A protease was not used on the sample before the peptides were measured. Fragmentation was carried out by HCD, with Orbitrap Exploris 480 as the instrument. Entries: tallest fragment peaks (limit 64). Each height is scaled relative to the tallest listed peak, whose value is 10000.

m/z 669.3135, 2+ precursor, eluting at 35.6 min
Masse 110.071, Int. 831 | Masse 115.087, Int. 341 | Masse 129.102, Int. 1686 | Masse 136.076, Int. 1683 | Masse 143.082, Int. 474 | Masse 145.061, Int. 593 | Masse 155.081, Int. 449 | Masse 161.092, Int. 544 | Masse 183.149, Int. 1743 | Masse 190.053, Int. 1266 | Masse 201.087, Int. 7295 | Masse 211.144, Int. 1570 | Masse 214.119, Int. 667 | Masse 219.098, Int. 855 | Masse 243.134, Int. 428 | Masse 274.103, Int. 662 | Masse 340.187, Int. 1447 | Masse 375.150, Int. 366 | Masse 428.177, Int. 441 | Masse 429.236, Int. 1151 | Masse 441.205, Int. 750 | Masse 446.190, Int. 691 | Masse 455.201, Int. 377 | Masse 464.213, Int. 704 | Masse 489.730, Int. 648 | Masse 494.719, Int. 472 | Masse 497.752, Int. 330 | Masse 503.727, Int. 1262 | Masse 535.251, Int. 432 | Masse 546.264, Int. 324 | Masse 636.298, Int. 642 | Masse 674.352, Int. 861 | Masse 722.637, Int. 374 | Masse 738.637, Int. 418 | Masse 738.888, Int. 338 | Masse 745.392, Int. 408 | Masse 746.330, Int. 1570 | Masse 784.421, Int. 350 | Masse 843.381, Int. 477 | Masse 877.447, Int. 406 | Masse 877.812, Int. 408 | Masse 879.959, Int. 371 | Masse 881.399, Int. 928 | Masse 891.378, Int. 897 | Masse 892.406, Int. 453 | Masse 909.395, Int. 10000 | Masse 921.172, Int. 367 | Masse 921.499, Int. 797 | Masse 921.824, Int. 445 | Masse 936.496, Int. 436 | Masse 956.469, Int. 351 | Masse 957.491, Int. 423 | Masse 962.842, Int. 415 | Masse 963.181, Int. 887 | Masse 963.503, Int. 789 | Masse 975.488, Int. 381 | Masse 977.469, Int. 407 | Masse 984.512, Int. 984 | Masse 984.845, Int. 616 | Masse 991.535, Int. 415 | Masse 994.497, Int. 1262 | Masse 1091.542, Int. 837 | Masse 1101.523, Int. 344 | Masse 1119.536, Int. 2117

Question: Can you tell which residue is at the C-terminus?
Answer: Alanine [A].

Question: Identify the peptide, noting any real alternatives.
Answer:
1. SGETAKGDYPLEA (high)

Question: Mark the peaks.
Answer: 909.395: b9, 201.087: y2-H2O, 1119.536: b11, 183.149: int. PL-CO, 136.076: imm(Y), 211.144: int. PL, 746.330: b8, 340.187: int. PLE, 503.727: b10 2+, 429.236: y4, 881.399: a9, 891.378: b9-H2O, 219.098: y2, 1091.542: a11, 464.213: int. KGDY, 446.190: b5, 274.103: b3, 145.061: b2, 494.719: b10-H2O 2+, 428.177: b5-H2O, 243.134: int. LE, 455.201: b9 2+, 375.150: b4, 1101.523: b11-H2O

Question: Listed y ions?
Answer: y2 and y4.

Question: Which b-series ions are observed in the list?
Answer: b2, b3, b4, b5, b8, b9, b10 and b11.

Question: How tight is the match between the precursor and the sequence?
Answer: Compared with the calculated m/z (669.3146), the error amounts to -1.7 ppm.